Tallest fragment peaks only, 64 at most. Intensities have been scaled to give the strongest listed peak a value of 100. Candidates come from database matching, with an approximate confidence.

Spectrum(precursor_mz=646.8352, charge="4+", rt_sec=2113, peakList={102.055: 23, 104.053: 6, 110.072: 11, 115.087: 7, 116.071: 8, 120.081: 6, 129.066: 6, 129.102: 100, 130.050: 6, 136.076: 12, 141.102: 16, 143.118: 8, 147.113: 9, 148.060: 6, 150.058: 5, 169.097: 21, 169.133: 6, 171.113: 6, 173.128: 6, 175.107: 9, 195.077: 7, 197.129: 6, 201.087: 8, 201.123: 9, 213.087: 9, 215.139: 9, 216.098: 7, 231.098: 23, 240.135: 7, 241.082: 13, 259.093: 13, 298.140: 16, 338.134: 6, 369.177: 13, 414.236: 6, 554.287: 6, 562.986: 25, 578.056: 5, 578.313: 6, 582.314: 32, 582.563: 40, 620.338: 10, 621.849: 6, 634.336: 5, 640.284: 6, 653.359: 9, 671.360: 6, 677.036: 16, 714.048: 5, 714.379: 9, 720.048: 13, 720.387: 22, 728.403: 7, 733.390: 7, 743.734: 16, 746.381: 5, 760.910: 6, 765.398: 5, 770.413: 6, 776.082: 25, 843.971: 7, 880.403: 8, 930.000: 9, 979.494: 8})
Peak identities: 147.11 y1 +K | 843.97 y13++ | 562.99 y13+++ | 930.00 y15++ +GD | 620.34 y15+++ | 653.36 y16+++ +V | 677.04 y17+++ +A | 720.05 y18+++ +E | 743.73 y19+++ +A | 776.08 y20+++ +P | 582.31 y20++++ | 259.09 b2 +EE | 129.10 y1-H2O | 241.08 b2-H2O | 338.13 b3-H2O | 102.06 a1 | 231.10 a2 | 298.14 EPA internal | 369.18 PAEA internal | 582.56 y20++++ iso1 | 720.39 y18+++ iso1
Call: EEPAEAVGDWRKNIEDKADRKK - 90%
Calculated mass: 2583.3041 Da
Bonds covered: 8 of 21
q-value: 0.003
From protein: Troponin I (B9VJM2)
Protein positions: 145-166

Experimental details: Species of origin: Siniperca chuatsi. Experimental condition: material: fermented fish (Chouguiyu); treatment: spontaneous fermentation; time: 8 days fermentation; extract: peptide extract (0.01 M HCl, ethanol deproteinised). Protease treatment was omitted before the peptides were measured. Which instrument and fragmentation? Q Exactive HF and HCD.